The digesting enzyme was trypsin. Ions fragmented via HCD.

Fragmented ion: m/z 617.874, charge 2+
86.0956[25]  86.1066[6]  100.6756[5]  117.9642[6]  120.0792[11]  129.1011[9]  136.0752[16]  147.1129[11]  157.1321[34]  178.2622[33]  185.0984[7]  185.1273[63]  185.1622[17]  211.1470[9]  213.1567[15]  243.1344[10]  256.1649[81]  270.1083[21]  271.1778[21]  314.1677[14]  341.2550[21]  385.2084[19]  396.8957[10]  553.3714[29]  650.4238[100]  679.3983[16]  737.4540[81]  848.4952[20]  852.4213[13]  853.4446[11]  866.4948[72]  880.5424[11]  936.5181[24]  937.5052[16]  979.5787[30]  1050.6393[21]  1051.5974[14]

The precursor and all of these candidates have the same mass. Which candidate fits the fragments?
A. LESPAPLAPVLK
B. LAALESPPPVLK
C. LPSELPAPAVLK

Candidate B: LAALESPPPVLK. Matches (b and y ions) = 2 for A, 8 for B and 2 for C.

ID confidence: 99%
Ion assignments: 86.0956 imm L/I, 129.1011 y1-18, 147.1129 y1, 157.1321 a2, 185.1273 b2, 243.1344 int. LE, 256.1649 b3, 314.1677 int. ALE, 341.2550 y3-18, 385.2084 int. AALE, 553.3714 y5, 650.4238 y6, 737.4540 y7, 848.4952 y8-18, 866.4948 y8, 979.5787 y9